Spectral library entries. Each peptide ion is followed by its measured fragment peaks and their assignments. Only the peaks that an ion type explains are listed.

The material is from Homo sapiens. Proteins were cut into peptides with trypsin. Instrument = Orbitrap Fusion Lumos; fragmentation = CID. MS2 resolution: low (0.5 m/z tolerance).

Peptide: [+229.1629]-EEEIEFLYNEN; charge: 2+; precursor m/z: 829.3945
376.2	253	y3
522.3	136	y4-NH3
539.2	323	y4
652.4	263	y5
730.5	162	b4
782.5	89	y6-NH3
799.5	439	y6
859.6	387	b5
928.4	105	y7
1006.7	581	b6
1119.7	999	b7
1282.7	776	b8
1396.7	128	b9
Probability: 99%

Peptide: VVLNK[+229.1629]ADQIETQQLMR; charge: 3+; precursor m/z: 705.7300
419.3	147	y3
547.4	234	y4
549.4	260	b8²⁺
606.0	385	b9²⁺
639.9	519	y14³⁺
670.4	313	b10²⁺
675.3	194	y5
776.5	367	y6
785.1	152	b12²⁺
849.2	139	b13²⁺
854.7	124	b6
888.5	247	y7-NH3
902.6	265	y13²⁺
905.5	999	y7
906.5	200	y7+i
959.0	526	y14²⁺
969.5	130	b7
971.0	212	b15²⁺
1018.6	321	y8
1146.6	186	y9
1261.7	139	y10
Probability: 99%